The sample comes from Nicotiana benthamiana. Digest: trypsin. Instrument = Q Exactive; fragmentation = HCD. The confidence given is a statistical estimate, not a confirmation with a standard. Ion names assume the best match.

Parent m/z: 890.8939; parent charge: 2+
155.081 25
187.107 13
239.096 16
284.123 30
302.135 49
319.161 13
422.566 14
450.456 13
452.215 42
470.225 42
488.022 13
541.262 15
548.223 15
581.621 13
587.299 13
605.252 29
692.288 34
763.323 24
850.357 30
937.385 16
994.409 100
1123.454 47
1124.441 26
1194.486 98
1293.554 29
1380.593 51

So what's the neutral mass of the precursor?
1779.773 Da [(m/z − 1.00728) × 2].

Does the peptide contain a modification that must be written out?
Reportable modification: yes; deamidation on N18.

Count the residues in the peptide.
Residue count: 20.

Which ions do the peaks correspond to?
319.16 is y3 | 548.22 is y6 | 605.25 is y7 | 692.29 is y8 | 763.32 is y9 | 850.36 is y10 | 937.39 is y11 | 994.41 is y12 | 1123.45 is y13 | 1194.49 is y14 | 1293.55 is y15 | 1380.59 is y16 | 302.14 is b3 | 587.30 is b6 | 187.11 is y2-NH3 | 155.08 is b2-H2O | 284.12 is b3-H2O | 470.23 is b5-H2O

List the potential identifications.
ATEVSVAEGSSASGGGDN[+0.9840]GK (highly likely)

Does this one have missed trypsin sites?
There are none.

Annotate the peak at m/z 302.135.
The ion b3 accounts for m/z 302.135: the first 3 residues (ATE), charge 1+.